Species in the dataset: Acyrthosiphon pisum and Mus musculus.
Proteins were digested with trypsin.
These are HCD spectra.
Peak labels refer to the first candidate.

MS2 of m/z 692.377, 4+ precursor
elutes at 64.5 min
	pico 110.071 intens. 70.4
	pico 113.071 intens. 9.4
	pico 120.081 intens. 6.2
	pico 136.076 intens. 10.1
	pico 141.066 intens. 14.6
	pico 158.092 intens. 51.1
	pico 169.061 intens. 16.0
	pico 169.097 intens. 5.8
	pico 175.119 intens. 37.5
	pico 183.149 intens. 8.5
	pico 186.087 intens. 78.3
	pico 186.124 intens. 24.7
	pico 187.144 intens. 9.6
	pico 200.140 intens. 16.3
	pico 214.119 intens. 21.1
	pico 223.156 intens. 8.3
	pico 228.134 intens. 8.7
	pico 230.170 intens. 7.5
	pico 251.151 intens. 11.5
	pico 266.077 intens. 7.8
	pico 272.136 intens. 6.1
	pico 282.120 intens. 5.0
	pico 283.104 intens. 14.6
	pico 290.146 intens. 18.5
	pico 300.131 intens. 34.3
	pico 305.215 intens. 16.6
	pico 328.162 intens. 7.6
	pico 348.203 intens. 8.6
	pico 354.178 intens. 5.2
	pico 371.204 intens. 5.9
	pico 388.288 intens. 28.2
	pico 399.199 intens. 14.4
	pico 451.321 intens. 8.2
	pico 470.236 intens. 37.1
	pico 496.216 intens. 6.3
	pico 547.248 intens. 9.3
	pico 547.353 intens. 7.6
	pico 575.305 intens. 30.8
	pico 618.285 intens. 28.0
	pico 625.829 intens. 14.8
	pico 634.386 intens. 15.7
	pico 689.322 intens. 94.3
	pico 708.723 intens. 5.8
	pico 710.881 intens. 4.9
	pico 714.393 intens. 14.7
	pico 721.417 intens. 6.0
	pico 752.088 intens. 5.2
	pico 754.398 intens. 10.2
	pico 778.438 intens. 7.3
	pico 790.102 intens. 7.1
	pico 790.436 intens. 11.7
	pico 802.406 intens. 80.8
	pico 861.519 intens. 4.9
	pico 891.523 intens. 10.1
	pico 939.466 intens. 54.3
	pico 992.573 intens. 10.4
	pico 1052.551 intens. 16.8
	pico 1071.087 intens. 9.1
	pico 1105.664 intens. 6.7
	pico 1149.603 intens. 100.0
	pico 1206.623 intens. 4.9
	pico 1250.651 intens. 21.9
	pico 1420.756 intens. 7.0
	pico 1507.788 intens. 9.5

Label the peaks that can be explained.
175.119 is y1 +R; 290.146 is y2 +D; 547.248 is y4 +QE; 618.285 is y5 +A; 689.322 is y6 +A; 802.406 is y7 +L; 939.466 is y8 +H; 470.236 is y8^2; 1052.551 is y9 +L; 1149.603 is y10 +P; 575.305 is y10^2; 1250.651 is y11 +T; 625.829 is y11^2; 1420.756 is y13 +GL; 710.881 is y13^2; 1507.788 is y14 +S; 754.398 is y14^2; 1071.087 is y17^2 +SNK[TMTpro]; 714.393 is y17^3; 752.088 is y18^3 +L; 790.102 is y19^3 +N; 186.087 is b2 +NA; 300.131 is b3 +N; 399.199 is b4 +V; 169.061 is b2-17; 282.120 is b3-18; 283.104 is b3-17; 496.216 is b5-17; 158.092 is a2; 272.136 is a3; 371.204 is a4; 186.124 is int NV-28; 200.140 is int NL-28; 214.119 is int NV; 223.156 is int LH-28; 228.134 is int NL; 251.151 is int LH; 328.162 is int NVN; 348.203 is int PLH; 547.353 is int NK[TMTpro]; 634.386 is int SNK[TMTpro]; 721.417 is int SNK[TMTpro]S; 110.071 is immonium H; 305.215 is cleaved tag; 790.436 is y19^3 M+1

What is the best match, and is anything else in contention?
#1 NANVNLSNK[TMTpro]SGLTPLHLAAQEDR, 0.99

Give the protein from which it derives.
Ankyrin-3 (Ank3, G5E8K5, Mus musculus), residues 670 to 692.

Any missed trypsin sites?
Cleavage did not occur after K9; the total is 1.